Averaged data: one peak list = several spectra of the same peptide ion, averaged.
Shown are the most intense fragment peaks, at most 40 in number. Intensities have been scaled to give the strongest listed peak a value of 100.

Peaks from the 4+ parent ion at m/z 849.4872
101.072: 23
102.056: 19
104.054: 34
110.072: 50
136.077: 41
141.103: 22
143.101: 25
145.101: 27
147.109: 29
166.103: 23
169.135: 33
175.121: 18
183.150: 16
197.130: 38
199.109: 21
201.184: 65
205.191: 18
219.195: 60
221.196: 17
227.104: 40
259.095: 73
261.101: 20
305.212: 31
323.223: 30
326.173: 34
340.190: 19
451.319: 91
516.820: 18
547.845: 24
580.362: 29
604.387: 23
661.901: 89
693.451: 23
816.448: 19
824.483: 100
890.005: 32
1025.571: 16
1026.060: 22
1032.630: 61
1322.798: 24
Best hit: (itraq8)-SK(itraq8)GNVIDPLDMVDGISLPELLEK(itraq8), highly likely
Protein match: Valine--tRNA ligase (valS, P07118); Protein's organism: Escherichia coli
Fragment annotation: 824.483 is b10^2+ | 451.319 is y1 | 661.901 is b7^2+ | 1032.630 is y6 | 227.104 is int PE | 104.054 is M immonium | 326.173 is int IDP | 890.005 is b11^2+ | 305.212 is intact tag | 580.362 is y2 | 1322.798 is b7 | 547.845 is b5^2+ | 693.451 is y3 | 604.387 is b6^2+ | 1026.060 is b14^2+ isotope | 199.109 is int PE-28 | 102.056 is E immonium | 340.190 is int LPE | 516.820 is y6^2+ | 1025.571 is b14^2+

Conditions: Sample from Escherichia coli. Fragmentation technique: HCD.